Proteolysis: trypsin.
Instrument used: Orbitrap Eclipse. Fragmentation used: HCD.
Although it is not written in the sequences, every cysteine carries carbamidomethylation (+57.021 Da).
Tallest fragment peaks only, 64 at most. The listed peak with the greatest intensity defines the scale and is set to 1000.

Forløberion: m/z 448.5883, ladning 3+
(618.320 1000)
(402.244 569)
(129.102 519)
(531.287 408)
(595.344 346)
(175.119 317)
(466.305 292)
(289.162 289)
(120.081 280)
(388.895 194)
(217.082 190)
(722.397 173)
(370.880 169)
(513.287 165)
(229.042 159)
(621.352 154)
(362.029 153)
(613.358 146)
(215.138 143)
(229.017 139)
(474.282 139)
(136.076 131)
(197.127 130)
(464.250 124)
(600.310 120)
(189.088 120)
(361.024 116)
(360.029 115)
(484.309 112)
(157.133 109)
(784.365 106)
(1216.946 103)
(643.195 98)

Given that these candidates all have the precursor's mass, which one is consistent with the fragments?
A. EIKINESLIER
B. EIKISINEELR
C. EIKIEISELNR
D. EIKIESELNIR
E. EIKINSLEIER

Candidate C, EIKIEISELNR. Compare the matched b and y ions: 2 for A, 2 for B, 7 for C, 4 for D and 2 for E.

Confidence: high, 99%
Ions assigned:
y1 175.119
internal SE-CO 189.088
a2 215.138
internal SE 217.082
y2 289.162
y3 402.244
b4-H2O 466.305
b4 484.309
y4-H2O 513.287
y4 531.287
b5-H2O 595.344
y5-H2O 600.310
b5 613.358
y5 618.320